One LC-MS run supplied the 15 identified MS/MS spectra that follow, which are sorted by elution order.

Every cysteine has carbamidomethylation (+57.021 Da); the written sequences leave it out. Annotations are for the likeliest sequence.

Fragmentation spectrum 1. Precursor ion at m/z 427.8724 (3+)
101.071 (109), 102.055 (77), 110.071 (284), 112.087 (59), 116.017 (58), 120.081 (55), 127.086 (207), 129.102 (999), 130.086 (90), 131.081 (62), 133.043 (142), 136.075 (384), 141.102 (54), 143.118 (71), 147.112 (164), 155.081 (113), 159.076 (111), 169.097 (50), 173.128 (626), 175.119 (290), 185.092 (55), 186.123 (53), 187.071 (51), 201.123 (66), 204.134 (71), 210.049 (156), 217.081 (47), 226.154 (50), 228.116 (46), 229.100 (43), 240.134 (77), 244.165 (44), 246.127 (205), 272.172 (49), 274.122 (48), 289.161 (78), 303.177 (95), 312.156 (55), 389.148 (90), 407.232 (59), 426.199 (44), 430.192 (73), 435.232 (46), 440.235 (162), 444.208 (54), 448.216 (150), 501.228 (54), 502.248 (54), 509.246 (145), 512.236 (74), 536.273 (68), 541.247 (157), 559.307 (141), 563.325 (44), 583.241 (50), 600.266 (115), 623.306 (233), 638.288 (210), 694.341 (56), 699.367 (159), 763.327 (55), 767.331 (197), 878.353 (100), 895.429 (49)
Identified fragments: y1 at 175.119 | y3 at 289.161 | y5 at 509.246 | y6 at 638.288 | y7 at 767.331 | y8 at 895.429 | y8²⁺ at 448.216 | y10²⁺ at 541.247 | b2 at 201.123 | b3-H2O at 240.134 | a2 at 173.128 | internal GEKE at 444.208 | E immonium at 102.055 | R-NH3 immonium at 112.087 | Y immonium at 136.075
Best candidate: TVGEKEEGYGGR (prob. 95%)
Modifications: none
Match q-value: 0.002
Order taken from the database: T1-V2, G3-E4, G8-Y9
Apparently also in the isolation window: GKDEASASEM(ox)LK [z=3] - y1 at 147.112 | b2 at 186.123 | y3 at 407.232 | b4 at 430.192 | b5 at 501.228 | y4 at 536.273 | y5 at 623.306 | y6 at 694.341

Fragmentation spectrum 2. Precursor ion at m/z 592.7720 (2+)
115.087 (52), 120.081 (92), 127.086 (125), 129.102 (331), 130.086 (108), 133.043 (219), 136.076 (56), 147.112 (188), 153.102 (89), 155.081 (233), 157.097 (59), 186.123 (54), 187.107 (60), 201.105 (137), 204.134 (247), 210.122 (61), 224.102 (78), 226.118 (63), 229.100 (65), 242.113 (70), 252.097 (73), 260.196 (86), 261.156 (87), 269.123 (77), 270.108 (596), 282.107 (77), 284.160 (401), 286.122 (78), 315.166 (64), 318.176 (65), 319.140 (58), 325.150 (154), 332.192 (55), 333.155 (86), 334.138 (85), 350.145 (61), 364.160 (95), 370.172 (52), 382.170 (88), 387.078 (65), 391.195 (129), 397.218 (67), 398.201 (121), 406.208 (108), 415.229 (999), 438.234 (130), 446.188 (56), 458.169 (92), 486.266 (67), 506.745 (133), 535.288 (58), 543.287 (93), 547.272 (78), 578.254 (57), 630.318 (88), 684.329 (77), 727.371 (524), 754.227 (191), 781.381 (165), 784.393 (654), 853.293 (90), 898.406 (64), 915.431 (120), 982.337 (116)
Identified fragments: y1 at 147.112 | y2 at 261.156 | y3 at 318.176 | y4 at 415.229 | y5 at 486.266 | y6 at 543.287 | y7 at 630.318 | y8 at 727.371 | y9 at 784.393 | y10 at 915.431 | y11²⁺ at 506.745 | b3 at 270.108 | b5 at 458.169 | y1-H2O at 129.102 | y1-NH3 at 130.086 | y4-H2O at 397.218 | y4-NH3 at 398.201 | y10-NH3 at 898.406 | b3-H2O at 252.097 | a3 at 242.113 | internal GP-CO at 127.086 | internal GP at 155.081 | internal PM-CO at 201.105 | internal GAP at 226.118 | internal PM at 229.100 | internal PGN at 269.123 | internal GPM at 286.122
Best candidate: DGPMGPSGAPGNK (prob. 99%)
Modifications: none
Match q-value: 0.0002
Order taken from the database: D1-G2

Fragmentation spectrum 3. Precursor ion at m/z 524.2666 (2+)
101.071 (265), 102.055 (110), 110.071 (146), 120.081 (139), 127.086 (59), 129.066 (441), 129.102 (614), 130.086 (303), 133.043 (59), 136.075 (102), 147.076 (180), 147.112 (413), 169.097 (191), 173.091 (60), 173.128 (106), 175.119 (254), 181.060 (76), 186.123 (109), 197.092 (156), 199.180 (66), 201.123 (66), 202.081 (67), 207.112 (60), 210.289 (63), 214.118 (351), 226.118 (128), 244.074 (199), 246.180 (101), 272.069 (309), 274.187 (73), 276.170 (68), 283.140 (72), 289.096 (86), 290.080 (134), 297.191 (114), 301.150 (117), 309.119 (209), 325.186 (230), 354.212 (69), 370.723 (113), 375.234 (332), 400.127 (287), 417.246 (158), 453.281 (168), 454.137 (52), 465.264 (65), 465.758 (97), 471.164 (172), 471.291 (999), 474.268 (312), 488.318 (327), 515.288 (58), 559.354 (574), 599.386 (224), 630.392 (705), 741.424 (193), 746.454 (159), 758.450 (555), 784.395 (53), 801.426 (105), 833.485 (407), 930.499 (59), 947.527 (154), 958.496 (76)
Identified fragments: y1 at 175.119 | y2 at 274.187 | y3 at 375.234 | y4 at 488.318 | y5 at 559.354 | y6 at 630.392 | y7 at 758.450 | b2 at 290.080 | y4-NH3 at 471.291 | y7-NH3 at 741.424 | y7-H2O²⁺ at 370.723 | b2-H2O at 272.069 | b3-H2O at 400.127 | b4-H2O at 471.164 | a1 at 102.055 | internal TV-CO at 173.128 | internal TV at 201.123 | internal CQ at 289.096 | Q immonium at 101.071 | C(cam) immonium at 133.043
Best candidate: ECQAALTVR (prob. 99%)
Modifications: only the fixed ones
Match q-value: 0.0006
Order taken from the database: E1-C2

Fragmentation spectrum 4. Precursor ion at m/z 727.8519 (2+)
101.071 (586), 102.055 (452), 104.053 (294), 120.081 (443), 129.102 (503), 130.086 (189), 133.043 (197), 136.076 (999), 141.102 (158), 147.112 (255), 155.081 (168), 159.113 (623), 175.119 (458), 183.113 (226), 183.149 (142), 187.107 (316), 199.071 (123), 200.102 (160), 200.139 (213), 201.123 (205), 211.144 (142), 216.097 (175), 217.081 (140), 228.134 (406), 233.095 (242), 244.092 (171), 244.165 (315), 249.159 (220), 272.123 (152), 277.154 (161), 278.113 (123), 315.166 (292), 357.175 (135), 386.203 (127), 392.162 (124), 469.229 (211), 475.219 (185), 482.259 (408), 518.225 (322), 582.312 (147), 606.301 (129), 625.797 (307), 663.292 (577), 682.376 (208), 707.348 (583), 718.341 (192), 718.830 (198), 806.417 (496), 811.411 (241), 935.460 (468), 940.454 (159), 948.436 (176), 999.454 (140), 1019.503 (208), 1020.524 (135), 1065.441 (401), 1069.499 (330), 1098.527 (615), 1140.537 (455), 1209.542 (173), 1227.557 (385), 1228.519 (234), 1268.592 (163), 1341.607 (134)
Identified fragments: y1 at 175.119 | y5 at 606.301 | y6 at 707.348 | y7 at 806.417 | y8 at 935.460 | y9 at 1098.527 | y10 at 1227.557 | y11 at 1341.607 | b2 at 228.134 | b3 at 357.175 | a2 at 200.139 | E immonium at 102.055 | C(cam) immonium at 133.043 | Y immonium at 136.076
Best candidate: INEYEVTCTGLR (prob. 99%)
Modifications: only the fixed ones
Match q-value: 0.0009
Order taken from the database: C8-L11

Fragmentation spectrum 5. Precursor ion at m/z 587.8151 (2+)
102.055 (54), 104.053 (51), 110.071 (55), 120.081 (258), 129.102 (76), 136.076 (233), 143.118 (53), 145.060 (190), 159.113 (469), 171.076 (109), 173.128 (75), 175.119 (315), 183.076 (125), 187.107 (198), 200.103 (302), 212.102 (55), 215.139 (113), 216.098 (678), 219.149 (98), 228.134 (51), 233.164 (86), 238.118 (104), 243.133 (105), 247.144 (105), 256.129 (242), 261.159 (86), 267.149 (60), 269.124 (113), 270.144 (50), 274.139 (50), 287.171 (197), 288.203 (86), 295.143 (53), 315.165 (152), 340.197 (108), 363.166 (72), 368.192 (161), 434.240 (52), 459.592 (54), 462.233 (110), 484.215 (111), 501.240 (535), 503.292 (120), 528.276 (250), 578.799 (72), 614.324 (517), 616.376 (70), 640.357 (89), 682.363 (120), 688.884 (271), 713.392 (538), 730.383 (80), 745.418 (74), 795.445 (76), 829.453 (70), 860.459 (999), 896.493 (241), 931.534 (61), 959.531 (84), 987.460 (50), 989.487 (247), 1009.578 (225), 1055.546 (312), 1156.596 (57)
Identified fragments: y1 at 175.119 | y4 at 501.240 | y5 at 614.324 | y6 at 713.392 | y7 at 860.459 | y8 at 959.531 | b2 at 145.060 | b3 at 216.098 | b4 at 315.165 | b5 at 462.233 | y4-NH3 at 484.215 | a4 at 287.171 | a5 at 434.240 | internal PN at 212.102 | internal VF-CO at 219.149 | internal GAV at 228.134 | internal VF at 247.144 | F immonium at 120.081
Best candidate: SGAVFVLPNDR (prob. 99%)
Modifications: none
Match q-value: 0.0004
Order taken from the database: S1-G2, P8-D10

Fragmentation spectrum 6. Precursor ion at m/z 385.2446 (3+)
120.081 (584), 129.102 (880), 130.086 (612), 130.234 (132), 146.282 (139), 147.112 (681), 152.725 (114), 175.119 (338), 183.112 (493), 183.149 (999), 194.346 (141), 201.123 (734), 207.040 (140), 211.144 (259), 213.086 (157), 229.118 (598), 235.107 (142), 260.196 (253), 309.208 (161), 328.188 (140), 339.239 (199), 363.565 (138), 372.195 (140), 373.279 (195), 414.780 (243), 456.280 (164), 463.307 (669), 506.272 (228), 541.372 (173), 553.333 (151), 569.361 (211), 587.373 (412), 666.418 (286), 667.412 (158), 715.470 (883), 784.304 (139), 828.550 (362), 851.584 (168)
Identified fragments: y1 at 147.112 | y2 at 260.196 | y3 at 373.279 | y5 at 587.373 | y6 at 715.470 | y7 at 828.550 | y7²⁺ at 414.780 | y8²⁺ at 463.307 | y8³⁺ at 309.208 | b2 at 229.118 | b6 at 666.418 | y1-H2O at 129.102 | y1-NH3 at 130.086 | y5-H2O at 569.361 | a2 at 201.123 | internal PL-CO at 183.149 | internal PL at 211.144 | internal DP at 213.086 | internal VDL at 328.188 | internal PLK at 339.239 | internal LKVD at 456.280 | internal PLKVD at 553.333
Best candidate: IDPLKVDLIK (prob. 99%)
Modifications: none
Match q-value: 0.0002
Order taken from the database: I1-D2

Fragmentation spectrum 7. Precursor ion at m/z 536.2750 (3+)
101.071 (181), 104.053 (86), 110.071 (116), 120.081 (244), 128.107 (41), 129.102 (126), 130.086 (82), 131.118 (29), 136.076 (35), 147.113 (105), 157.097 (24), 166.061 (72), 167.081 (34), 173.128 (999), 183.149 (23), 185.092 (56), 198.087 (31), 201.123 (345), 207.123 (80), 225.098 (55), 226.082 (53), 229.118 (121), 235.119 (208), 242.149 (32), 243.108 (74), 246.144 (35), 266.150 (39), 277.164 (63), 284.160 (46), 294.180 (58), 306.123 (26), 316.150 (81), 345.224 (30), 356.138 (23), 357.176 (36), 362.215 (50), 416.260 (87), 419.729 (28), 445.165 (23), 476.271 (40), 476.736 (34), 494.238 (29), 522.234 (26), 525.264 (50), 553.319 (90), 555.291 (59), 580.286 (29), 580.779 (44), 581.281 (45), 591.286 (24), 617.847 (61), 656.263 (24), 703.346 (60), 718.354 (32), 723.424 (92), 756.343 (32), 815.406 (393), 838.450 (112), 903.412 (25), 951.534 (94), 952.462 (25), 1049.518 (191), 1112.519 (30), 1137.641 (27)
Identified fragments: y3 at 345.224 | y4 at 416.260 | y5 at 553.319 | y5²⁺ at 277.164 | y7 at 723.424 | y7²⁺ at 362.215 | y8 at 838.450 | y8²⁺ at 419.729 | y9 at 951.534 | y9²⁺ at 476.271 | y11 at 1137.641 | y12²⁺ at 617.847 | b2 at 226.082 | b6 at 656.263 | a2 at 198.087 | Q immonium at 101.071 | M immonium at 104.053 | H immonium at 110.071
Best candidate: (pyro)-QNM(ox)PSVIDGIHALGR (prob. 90%)
Modifications: cyclisation to pyroglutamate on the N-terminus and oxidation on M3
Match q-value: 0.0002
Order taken from the database: Q1-N2, S5-V6, G9-I10, L13-R15

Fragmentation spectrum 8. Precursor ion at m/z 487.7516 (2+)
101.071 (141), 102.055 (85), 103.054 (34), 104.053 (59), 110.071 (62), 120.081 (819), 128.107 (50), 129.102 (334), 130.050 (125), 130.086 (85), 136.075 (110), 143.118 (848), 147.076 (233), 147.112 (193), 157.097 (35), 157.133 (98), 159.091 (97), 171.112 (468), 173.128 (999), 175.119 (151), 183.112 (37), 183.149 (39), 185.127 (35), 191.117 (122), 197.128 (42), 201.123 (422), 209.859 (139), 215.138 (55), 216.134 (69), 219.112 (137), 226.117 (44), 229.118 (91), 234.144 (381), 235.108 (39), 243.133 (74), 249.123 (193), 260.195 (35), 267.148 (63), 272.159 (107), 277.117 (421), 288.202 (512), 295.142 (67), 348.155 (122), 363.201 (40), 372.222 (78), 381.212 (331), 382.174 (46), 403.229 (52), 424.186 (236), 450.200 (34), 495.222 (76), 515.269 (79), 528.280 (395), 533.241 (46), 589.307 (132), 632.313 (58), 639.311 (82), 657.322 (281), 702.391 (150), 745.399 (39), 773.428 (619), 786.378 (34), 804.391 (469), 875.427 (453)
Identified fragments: y1 at 147.112 | y2 at 234.144 | y3 at 381.212 | y4 at 528.280 | y5 at 657.322 | y6 at 804.391 | y7 at 875.427 | b2 at 171.112 | y1-H2O at 129.102 | y1-NH3 at 130.086 | y2-H2O at 216.134 | y3-H2O at 363.201 | y5-H2O at 639.311 | y6-H2O at 786.378 | a2 at 143.118 | internal AF-CO at 191.117 | internal AF at 219.112 | internal FS at 235.108 | internal FE-CO at 249.123 | internal FF-CO at 267.148 | internal FE at 277.117 | internal FF at 295.142 | internal AFE at 348.155 | internal FFS at 382.174 | internal FEF at 424.186 | internal AFEF at 495.222 | E immonium at 102.055 | F immonium at 120.081
Best candidate: VAFEFFSK (prob. 99%)
Modifications: none
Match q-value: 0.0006
Order taken from the database: none

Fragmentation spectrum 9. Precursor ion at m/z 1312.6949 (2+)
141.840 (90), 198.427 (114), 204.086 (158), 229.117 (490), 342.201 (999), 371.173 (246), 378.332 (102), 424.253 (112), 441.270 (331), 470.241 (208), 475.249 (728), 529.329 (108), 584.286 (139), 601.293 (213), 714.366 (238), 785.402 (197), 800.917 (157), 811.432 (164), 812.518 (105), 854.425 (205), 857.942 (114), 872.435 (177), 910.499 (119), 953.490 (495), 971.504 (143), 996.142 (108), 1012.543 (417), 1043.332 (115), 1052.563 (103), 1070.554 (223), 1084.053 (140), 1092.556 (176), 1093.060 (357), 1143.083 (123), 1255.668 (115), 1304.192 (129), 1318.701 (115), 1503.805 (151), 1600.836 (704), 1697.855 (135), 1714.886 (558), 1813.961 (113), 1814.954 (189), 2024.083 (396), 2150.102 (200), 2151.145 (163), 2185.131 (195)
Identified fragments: y5 at 475.249 | y12 at 1318.701 | y14 at 1503.805 | y15 at 1600.836 | y15²⁺ at 800.917 | y16 at 1714.886 | y16²⁺ at 857.942 | y17 at 1813.961 | y19 at 2024.083 | y19²⁺ at 1012.543 | y20²⁺ at 1092.556 | b2 at 229.117 | b3 at 342.201 | b4 at 441.270 | b5 at 601.293 | b7 at 811.432 | b8 at 910.499 | b19 at 2150.102 | y16-NH3 at 1697.855 | y20-NH3²⁺ at 1084.053 | p-NH3²⁺ at 1304.192 | internal CPI at 371.173 | internal PIVN at 424.253 | internal LVCP at 470.241 | y20²⁺+i at 1093.060 | y17+i at 1814.954
Best candidate: DLLVCPIVNPGQTNRPVYLPSGSK (prob. 90%)
Modifications: only the fixed ones
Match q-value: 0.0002
Order taken from the database: D1-L2, P6-I7, G11-Q12, T13-L19, P20-K24

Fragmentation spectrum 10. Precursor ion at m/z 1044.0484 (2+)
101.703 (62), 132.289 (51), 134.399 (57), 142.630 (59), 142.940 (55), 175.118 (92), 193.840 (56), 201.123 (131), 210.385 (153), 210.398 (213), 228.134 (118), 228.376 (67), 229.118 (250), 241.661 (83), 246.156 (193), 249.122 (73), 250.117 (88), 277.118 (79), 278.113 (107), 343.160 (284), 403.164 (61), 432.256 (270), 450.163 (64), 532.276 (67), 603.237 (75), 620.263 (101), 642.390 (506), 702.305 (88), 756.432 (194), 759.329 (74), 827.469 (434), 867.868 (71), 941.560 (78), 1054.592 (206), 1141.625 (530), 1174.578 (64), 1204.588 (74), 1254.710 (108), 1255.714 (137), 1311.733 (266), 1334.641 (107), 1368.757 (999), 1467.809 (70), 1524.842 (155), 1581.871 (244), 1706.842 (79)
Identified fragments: y1 at 175.118 | y2 at 246.156 | y4 at 432.256 | y6 at 642.390 | y7 at 756.432 | y8 at 827.469 | y10 at 1054.592 | y11 at 1141.625 | y12 at 1254.710 | y13 at 1311.733 | y14 at 1368.757 | y15 at 1467.809 | y16 at 1524.842 | y17 at 1581.871 | b2 at 229.118 | b3 at 343.160 | b6 at 620.263 | b6-NH3 at 603.237 | b7-NH3 at 702.305 | b8-NH3 at 759.329 | a2 at 201.123 | internal LN at 228.134 | internal NY-CO at 250.117 | internal NY at 278.113 | y12+i at 1255.714
Best candidate: DLNYGGVGGISNIANPISVAR (prob. 99%)
Modifications: none
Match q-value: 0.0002
Order taken from the database: D1-L2, N12-I13, P16-I17, S18-V19

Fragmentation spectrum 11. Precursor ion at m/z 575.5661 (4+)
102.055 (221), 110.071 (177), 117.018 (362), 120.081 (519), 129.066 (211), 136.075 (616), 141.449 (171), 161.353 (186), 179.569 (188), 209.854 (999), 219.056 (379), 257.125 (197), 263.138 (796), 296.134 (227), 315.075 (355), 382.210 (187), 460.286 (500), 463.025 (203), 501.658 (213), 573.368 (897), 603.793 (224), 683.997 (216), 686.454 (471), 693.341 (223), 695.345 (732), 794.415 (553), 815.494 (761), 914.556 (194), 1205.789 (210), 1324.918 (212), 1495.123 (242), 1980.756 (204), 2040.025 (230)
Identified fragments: y4 at 460.286 | y5 at 573.368 | y6 at 686.454 | y7 at 815.494 | y8 at 914.556 | b3 at 296.134 | b7 at 695.345 | b8 at 794.415 | b13²⁺ at 693.341 | internal QQ at 257.125 | internal VY at 263.138 | E immonium at 102.055 | H immonium at 110.071 | Y immonium at 136.075
Best candidate: TGHLSQAVYTQQAVEILTALR (prob. 90%)
Modifications: none
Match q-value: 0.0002
Order taken from the database: T1-H3, L4-A7, Y9-A13, T18-R21

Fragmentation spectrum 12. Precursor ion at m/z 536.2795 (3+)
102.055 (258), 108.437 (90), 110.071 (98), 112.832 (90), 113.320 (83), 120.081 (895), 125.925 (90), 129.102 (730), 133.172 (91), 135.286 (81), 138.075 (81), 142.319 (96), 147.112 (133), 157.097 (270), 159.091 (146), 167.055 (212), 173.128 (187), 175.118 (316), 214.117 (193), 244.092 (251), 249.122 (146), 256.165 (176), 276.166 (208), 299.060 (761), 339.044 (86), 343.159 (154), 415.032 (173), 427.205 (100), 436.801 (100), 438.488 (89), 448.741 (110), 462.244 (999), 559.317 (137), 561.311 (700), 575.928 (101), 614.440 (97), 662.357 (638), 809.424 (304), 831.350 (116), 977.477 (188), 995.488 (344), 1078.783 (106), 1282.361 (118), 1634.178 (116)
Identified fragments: y1 at 175.118 | y2 at 276.166 | y3 at 462.244 | y4 at 561.311 | y5 at 662.357 | y6 at 809.424 | y8 at 995.488 | b2 at 157.097 | b3 at 256.165 | y8-H2O at 977.477 | a2 at 129.102 | internal VN at 214.117 | internal NE at 244.092 | internal FT at 249.122 | internal VNE at 343.159 | E immonium at 102.055 | F immonium at 120.081 | W immonium at 159.091
Best candidate: GVVNELGEFTVWTR (prob. 99%)
Modifications: none
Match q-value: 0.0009
Order taken from the database: G1-V2, N4-L6, G7-E8

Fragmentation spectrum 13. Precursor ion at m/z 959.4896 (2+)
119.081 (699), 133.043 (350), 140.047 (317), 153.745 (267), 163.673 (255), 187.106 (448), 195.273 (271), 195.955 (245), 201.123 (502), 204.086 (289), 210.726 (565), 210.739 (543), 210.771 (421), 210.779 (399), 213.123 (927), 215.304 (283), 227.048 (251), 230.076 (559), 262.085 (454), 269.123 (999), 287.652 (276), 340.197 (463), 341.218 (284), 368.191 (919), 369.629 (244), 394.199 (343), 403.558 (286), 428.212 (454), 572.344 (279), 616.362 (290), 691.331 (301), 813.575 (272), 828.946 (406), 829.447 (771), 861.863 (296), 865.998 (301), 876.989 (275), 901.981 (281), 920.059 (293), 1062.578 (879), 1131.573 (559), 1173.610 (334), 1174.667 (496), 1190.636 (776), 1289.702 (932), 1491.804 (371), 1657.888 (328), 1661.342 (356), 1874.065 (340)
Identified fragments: y5 at 616.362 | y9 at 1062.578 | y10 at 1190.636 | y11 at 1289.702 | y15²⁺ at 828.946 | b2 at 262.085 | y10-NH3 at 1173.610 | C(cam) immonium at 133.043 | y15²⁺+i at 829.447
Best candidate: TCPGNVVQGFIEIENLK (prob. 90%)
Modifications: only the fixed ones
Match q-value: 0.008
Order taken from the database: T1-C2, P3-V6, G9-E12, I13-K17

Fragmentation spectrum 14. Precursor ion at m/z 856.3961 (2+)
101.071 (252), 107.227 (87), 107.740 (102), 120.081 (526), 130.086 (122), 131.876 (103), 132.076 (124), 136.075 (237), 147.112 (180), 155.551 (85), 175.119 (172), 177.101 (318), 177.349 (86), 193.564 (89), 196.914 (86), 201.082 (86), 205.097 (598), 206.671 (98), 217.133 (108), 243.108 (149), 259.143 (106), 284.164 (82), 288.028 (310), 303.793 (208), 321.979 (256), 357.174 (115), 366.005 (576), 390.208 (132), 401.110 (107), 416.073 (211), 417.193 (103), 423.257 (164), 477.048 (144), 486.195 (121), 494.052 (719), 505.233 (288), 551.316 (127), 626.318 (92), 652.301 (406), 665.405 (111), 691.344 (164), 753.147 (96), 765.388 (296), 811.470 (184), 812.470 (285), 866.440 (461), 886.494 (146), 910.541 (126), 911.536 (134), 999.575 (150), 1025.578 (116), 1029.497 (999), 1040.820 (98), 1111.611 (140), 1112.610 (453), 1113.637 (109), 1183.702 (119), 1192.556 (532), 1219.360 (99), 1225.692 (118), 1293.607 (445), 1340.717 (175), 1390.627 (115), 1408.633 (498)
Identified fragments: y1 at 175.119 | y3 at 390.208 | y4 at 505.233 | y5 at 652.301 | y6 at 765.388 | y7 at 866.440 | y8 at 1029.497 | y9 at 1192.556 | y10 at 1293.607 | y11 at 1408.633 | b2 at 205.097 | y11-H2O at 1390.627 | a2 at 177.101 | F immonium at 120.081 | Y immonium at 136.075
Best candidate: GFVDTYYTLFDTNR (prob. 90%)
Modifications: none
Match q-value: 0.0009
Order taken from the database: G1-F2, T12-N13

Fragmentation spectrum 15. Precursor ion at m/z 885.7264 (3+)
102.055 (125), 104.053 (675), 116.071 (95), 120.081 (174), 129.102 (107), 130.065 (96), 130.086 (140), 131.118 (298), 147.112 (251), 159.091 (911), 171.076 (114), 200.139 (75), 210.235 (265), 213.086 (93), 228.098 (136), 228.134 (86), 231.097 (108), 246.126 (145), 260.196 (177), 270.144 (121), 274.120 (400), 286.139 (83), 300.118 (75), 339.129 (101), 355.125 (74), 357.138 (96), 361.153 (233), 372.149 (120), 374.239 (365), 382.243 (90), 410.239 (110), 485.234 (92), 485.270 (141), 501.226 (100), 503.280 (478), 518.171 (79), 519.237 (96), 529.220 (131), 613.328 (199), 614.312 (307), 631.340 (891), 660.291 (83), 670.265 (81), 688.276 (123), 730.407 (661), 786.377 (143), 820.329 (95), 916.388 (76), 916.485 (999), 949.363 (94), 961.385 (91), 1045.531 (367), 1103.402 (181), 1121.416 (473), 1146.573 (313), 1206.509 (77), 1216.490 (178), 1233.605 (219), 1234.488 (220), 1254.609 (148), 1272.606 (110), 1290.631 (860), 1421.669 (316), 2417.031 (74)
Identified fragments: y1 at 147.112 | y2 at 260.196 | y3 at 374.239 | y4 at 503.280 | y5 at 631.340 | y6 at 730.407 | y7 at 916.485 | y8 at 1045.531 | y9 at 1146.573 | y10 at 1233.605 | y11 at 1290.631 | y12 at 1421.669 | b2 at 274.120 | b3 at 361.153 | b7 at 820.329 | b8 at 949.363 | b10 at 1121.416 | b11 at 1234.488 | y1-H2O at 129.102 | y1-NH3 at 130.086 | y4-H2O at 485.270 | y5-H2O at 613.328 | y5-NH3 at 614.312 | y11-H2O at 1272.606 | b4-H2O at 529.220 | b10-H2O at 1103.402 | b11-H2O at 1216.490 | a2 at 246.126 | a11 at 1206.509 | internal VQ-CO at 200.139 | internal TE-H2O at 213.086 | internal VQ at 228.134 | internal TE at 231.097 | internal DGL at 286.139 | internal QEN at 372.149 | internal QENL at 485.234 | E immonium at 102.055 | M immonium at 104.053 | W immonium at 159.091
Best candidate: LCSWSGEEDGLMGSTEWVQENLK (prob. 99%)
Modifications: only the fixed ones
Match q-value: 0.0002
Order taken from the database: L1-C2, W4-E7, D9-G10

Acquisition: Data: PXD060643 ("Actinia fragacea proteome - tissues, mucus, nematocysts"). Taxonomy: Actinia fragacea. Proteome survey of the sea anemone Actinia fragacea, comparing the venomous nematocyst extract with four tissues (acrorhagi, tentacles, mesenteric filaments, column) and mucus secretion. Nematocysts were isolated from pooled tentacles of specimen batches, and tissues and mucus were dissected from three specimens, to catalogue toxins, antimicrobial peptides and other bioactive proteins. The protease used was trypsin. The spectra were recorded on Q Exactive HF.